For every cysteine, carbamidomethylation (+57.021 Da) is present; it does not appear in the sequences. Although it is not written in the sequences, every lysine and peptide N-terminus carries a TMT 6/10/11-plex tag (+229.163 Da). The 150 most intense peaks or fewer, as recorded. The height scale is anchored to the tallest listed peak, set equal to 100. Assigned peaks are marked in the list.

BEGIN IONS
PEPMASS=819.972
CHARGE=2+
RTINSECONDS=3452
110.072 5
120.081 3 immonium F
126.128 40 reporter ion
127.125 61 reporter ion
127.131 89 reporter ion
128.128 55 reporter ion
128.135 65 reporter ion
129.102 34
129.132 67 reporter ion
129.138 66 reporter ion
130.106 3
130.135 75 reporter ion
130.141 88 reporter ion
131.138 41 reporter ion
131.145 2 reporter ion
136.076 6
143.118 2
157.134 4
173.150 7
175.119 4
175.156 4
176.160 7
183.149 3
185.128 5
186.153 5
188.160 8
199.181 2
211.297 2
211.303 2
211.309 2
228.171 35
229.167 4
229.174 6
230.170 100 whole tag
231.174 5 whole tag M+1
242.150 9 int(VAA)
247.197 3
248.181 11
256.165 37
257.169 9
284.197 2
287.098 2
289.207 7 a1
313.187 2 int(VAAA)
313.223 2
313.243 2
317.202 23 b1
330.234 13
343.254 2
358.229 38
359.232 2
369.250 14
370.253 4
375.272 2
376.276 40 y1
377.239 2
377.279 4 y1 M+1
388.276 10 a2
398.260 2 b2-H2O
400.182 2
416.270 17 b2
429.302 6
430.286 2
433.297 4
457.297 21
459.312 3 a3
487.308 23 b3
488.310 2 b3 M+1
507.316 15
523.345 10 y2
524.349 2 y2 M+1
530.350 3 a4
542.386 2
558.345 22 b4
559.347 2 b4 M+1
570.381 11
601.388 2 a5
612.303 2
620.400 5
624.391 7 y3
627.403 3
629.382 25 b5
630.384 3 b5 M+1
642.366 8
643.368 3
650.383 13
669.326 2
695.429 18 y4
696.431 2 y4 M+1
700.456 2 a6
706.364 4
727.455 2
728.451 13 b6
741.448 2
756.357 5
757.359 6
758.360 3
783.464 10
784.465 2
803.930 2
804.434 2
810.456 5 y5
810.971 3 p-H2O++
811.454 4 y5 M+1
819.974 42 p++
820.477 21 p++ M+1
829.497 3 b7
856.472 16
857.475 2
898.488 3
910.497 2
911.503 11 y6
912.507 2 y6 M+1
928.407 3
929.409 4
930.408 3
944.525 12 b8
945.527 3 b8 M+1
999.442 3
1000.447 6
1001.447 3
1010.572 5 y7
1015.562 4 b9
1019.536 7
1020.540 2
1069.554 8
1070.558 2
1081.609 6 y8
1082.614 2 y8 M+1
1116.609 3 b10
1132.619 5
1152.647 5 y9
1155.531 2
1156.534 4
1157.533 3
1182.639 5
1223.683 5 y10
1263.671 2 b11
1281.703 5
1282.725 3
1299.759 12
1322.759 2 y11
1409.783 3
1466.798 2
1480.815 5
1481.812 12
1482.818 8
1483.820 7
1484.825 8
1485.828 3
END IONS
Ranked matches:
1. SVAAAVTDATFK (90%)
Matched intensity: 66%
Cleavages seen: 11 of 11
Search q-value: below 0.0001

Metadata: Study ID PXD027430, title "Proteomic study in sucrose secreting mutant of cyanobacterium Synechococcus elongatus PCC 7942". The sample analysed here came from Synechococcus elongatus PCC 7942 = FACHB-805. Protein pellets digested with trypsin in ammonium bicarbonate/trifluoroethanol after TCEP/iodoacetamide; C18 StageTip cleanup; TMT labelling, pooled, SepPak cleanup; nanoLC C18 125 min gradient; Q Exactive HF-X, top-10 HCD. Recorded for this sample: strain: PCC 7942. The protein sample was treated with trypsin for digestion.